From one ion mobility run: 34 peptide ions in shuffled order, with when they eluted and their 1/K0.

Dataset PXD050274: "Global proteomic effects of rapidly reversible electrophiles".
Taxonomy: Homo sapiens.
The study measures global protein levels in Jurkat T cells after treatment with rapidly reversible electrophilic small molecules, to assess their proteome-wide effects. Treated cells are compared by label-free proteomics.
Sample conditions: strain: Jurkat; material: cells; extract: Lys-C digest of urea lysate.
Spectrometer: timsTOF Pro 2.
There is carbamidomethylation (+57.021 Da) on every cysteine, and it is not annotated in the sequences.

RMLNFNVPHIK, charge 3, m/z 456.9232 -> 1/K0 0.749, RT 30.2 min
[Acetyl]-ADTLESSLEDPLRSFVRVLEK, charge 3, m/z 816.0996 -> 1/K0 0.982, RT 53.2 min
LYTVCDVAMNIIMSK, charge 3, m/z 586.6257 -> 1/K0 0.818, RT 48.5 min
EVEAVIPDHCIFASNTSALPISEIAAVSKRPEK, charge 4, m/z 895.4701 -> 1/K0 1.023, RT 39.9 min
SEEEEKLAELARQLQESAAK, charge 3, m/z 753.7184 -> 1/K0 0.975, RT 38.6 min
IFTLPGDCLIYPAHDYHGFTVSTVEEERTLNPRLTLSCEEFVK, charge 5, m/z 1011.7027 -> 1/K0 1.095, RT 42.8 min
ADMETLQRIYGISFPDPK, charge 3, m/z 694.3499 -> 1/K0 0.906, RT 41.0 min
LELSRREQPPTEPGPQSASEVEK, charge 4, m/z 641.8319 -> 1/K0 0.922, RT 23.3 min
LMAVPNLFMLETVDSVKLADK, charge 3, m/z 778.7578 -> 1/K0 0.944, RT 49.3 min
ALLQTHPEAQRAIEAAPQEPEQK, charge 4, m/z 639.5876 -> 1/K0 0.882, RT 25.3 min
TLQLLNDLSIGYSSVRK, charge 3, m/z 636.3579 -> 1/K0 0.878, RT 41.0 min
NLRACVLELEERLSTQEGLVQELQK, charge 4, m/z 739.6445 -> 1/K0 0.941, RT 44.6 min
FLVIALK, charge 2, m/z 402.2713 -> 1/K0 0.725, RT 38.1 min
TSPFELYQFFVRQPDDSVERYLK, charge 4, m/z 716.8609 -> 1/K0 0.916, RT 47.4 min
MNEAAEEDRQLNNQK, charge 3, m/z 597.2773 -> 1/K0 0.781, RT 17.3 min
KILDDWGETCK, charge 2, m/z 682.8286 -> 1/K0 0.926, RT 26.6 min
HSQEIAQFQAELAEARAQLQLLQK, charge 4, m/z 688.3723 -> 1/K0 0.890, RT 44.1 min
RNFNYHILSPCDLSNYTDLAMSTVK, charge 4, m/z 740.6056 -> 1/K0 0.912, RT 42.1 min
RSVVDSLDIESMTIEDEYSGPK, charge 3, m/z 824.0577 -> 1/K0 0.901, RT 40.0 min
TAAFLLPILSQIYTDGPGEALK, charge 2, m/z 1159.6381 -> 1/K0 1.246, RT 56.2 min
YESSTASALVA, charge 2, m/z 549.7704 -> 1/K0 0.841, RT 28.9 min
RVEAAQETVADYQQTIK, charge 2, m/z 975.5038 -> 1/K0 1.107, RT 26.2 min
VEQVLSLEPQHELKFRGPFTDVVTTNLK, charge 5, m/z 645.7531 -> 1/K0 0.902, RT 38.7 min
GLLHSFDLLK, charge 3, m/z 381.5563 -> 1/K0 0.720, RT 37.3 min
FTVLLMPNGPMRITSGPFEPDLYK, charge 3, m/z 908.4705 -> 1/K0 0.980, RT 46.7 min
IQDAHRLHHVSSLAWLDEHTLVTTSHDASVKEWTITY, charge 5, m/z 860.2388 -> 1/K0 0.976, RT 36.9 min
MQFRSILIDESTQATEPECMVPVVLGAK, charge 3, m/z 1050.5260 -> 1/K0 1.068, RT 44.5 min
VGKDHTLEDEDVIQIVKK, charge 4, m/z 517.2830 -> 1/K0 0.793, RT 27.9 min
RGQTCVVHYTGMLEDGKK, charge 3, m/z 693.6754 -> 1/K0 0.903, RT 23.0 min
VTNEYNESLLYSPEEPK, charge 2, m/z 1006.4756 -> 1/K0 1.119, RT 32.5 min
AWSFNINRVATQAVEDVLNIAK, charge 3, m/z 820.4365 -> 1/K0 1.024, RT 55.7 min
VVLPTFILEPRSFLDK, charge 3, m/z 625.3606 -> 1/K0 0.884, RT 46.8 min
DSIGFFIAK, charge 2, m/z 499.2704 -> 1/K0 0.803, RT 38.8 min
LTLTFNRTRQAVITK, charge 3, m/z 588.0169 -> 1/K0 0.827, RT 27.5 min